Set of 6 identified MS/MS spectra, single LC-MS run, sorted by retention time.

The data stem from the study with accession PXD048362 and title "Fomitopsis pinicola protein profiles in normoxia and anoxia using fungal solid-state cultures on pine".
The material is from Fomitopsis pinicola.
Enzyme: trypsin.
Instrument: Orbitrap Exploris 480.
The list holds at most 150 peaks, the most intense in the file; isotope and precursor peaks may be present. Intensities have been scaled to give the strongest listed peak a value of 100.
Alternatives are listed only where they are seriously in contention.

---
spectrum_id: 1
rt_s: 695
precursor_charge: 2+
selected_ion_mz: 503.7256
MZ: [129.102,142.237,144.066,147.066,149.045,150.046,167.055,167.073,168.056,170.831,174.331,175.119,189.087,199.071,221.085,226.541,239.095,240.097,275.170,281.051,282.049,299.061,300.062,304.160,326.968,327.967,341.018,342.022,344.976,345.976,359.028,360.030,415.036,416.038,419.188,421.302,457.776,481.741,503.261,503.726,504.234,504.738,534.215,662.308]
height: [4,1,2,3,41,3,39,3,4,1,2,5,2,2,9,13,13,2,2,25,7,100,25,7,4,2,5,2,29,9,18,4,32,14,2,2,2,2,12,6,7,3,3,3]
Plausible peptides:
- DTQKDDER: 90%
PTMs: none; Neutral mass: 1005.437 Da
Assignments: y1+ 175.119, a2+ 189.087, b2-H2O+ 199.071, y2+ 304.160, y3+ 419.188, precursor++ 503.726, y4+ 534.215, y5+ 662.308

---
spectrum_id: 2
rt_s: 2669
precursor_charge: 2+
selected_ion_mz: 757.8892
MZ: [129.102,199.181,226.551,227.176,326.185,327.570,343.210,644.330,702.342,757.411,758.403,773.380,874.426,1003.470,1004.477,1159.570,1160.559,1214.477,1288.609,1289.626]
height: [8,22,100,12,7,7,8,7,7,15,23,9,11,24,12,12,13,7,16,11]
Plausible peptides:
- ILEGVETEDSVPAR: 99%
PTMs: none; Neutral mass: 1513.764 Da
Assignments: a2+ 199.181, b2+ 227.176, y3-NH3+ 326.185, y3+ 343.210, y6+ 644.330, y7+ 773.380, y8+ 874.426, y9+ 1003.470, y9+ 13C 1004.477, y11+ 1159.570, y12+ 1288.609

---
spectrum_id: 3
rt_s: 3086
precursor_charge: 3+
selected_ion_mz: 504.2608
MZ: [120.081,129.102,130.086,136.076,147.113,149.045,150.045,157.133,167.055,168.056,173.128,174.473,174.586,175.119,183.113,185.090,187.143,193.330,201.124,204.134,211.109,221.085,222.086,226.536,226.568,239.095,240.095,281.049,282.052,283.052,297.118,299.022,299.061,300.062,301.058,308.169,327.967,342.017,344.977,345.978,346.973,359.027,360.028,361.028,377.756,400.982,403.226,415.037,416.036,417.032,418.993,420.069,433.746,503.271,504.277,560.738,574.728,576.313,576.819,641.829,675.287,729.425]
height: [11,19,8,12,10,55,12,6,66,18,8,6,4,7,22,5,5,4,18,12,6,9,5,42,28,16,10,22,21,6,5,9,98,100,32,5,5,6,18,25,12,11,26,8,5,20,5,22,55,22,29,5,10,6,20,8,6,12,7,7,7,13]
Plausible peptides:
- EVMDGLHNLVAQGK: 90%
PTMs: none; Neutral mass: 1509.761 Da
Assignments: y1-H2O+ 129.102, y1-NH3+ 130.086, y1+ 147.113, a2+ 201.124, y2+ 204.134, b2-H2O+ 211.109, y4+ 403.226, y8++ 433.746, y11++ 576.313, y11++ 13C 576.819, y12++ 641.829, y7+ 729.425

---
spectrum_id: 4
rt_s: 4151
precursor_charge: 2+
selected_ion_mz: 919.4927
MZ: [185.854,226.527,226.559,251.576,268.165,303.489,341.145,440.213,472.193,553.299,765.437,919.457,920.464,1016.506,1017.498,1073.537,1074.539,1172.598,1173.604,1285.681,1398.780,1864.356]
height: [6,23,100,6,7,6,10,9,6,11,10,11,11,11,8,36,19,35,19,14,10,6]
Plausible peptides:
- GDPAVLIVGGGQSGLEAAAR: 90%
PTMs: none; Neutral mass: 1836.971 Da
Assignments: int. PAV 268.165, b4+ 341.145, b5+ 440.213, b6+ 553.299, b8+ 765.437, y11+ 1016.506, y12+ 1073.537, y12+ 13C 1074.539, y13+ 1172.598, y13+ 13C 1173.604, y14+ 1285.681, y15+ 1398.780

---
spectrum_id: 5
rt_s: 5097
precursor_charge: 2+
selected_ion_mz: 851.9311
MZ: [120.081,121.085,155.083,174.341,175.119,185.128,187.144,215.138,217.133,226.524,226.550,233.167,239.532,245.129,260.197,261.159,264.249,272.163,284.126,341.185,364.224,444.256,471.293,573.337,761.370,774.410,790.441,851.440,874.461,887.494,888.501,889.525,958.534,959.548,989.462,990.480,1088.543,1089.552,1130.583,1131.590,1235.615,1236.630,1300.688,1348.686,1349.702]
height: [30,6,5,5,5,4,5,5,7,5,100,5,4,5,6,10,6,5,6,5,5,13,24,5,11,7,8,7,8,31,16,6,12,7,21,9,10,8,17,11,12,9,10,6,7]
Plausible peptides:
- ALGPEFVDITWNAGGR: 90%
PTMs: none; Neutral mass: 1701.848 Da
Assignments: imm F 120.081, imm F 13C 121.085, y1+ 175.119, b2+ 185.128, int. GPE 284.126, y7+ 761.370, y8+ 874.461, y9+ 989.462, y10+ 1088.543, y10+ 13C 1089.552, y11+ 1235.615
Probable co-eluting peptide: FLAAGIGDALATNLEAR (2+), giving b2+ 261.159, b6+ 573.337, y7+ 774.410, y8+ 887.494, y9+ 958.534, y11+ 1130.583, y13+ 1300.688

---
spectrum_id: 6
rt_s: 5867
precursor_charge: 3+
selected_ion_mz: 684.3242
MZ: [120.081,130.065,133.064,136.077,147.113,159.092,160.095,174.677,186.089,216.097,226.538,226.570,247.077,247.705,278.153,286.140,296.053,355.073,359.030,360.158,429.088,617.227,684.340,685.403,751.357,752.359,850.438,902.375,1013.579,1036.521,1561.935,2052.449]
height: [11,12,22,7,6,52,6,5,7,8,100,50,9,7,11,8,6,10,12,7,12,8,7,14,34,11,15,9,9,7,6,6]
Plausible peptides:
- AC(cam)AENAIGDLWVSATDVMK: 90%
PTMs: carbamidomethylation on C2; Neutral mass: 2049.951 Da
Assignments: y1+ 147.113, imm W 159.092, imm W 13C 160.095, y2+ 278.153, int. IGD 286.140, b6+ 617.227, y7+ 751.357, y7+ 13C 752.359, y8+ 850.438, b9+ 902.375, y9+ 1036.521